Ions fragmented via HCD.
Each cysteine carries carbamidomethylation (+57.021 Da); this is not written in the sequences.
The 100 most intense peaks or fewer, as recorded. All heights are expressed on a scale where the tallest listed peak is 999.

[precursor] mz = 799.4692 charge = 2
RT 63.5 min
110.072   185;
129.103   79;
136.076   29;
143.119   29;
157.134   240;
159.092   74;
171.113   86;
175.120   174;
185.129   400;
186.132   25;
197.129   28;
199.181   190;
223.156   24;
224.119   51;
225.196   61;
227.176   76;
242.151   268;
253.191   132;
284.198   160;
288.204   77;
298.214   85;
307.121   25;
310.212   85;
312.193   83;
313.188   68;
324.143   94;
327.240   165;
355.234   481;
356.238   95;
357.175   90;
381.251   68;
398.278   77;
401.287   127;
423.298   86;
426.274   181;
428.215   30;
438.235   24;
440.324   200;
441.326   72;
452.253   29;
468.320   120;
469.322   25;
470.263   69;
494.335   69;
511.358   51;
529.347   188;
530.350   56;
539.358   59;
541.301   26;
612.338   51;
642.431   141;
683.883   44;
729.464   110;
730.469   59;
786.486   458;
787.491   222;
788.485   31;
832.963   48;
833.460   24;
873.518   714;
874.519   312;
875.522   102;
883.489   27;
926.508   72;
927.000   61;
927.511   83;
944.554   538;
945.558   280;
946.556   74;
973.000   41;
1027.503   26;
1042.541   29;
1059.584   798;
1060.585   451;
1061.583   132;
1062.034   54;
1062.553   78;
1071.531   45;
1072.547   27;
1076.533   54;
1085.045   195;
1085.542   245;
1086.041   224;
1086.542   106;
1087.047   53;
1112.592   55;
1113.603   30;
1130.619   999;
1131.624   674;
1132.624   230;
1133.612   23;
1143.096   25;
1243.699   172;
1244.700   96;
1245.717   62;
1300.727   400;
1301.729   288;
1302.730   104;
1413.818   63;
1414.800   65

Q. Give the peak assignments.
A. 175.12 [y_1 +R], 288.20 [y_2 +L], 401.29 [y_3 +L], 529.35 [y_4 +Q], 642.43 [y_5 +I], 729.46 [y_6 +S], 786.49 [y_7 +G], 873.52 [y_8 +S], 944.55 [y_9 +A], 1059.58 [y_10 +D], 1130.62 [y_11 +A], 1243.70 [y_12 +L], 1300.73 [y_13 +G], 1413.82 [y_14 +L], 185.13 [b_2 +AL], 298.21 [b_3 +L], 355.23 [b_4 +G], 468.32 [b_5 +L], 539.36 [b_6 +A], 157.13 [a_2], 327.24 [a_4], 440.32 [a_5], 143.12 [internal-LG-CO], 171.11 [internal-LG], 199.18 [internal-LL-CO], 227.18 [internal-LL], 242.15 [internal-IQ], 284.20 [internal-LLG], 357.18 [internal-GLAD], 186.13 [b_2 isotope], 356.24 [b_4 isotope], 441.33 [a_5 isotope], 469.32 [b_5 isotope], 530.35 [y_4 isotope], 730.47 [y_6 isotope], 787.49 [y_7 isotope], 874.52 [y_8 isotope], 875.52 [y_8 2nd isotope], 945.56 [y_9 isotope], 946.56 [y_9 2nd isotope], 1060.59 [y_10 isotope], 1061.58 [y_10 2nd isotope], 1131.62 [y_11 isotope], 1132.62 [y_11 2nd isotope], 1244.70 [y_12 isotope], 1301.73 [y_13 isotope], 1302.73 [y_13 2nd isotope]

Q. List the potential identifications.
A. ALLGLADASGSIQLLR - near certain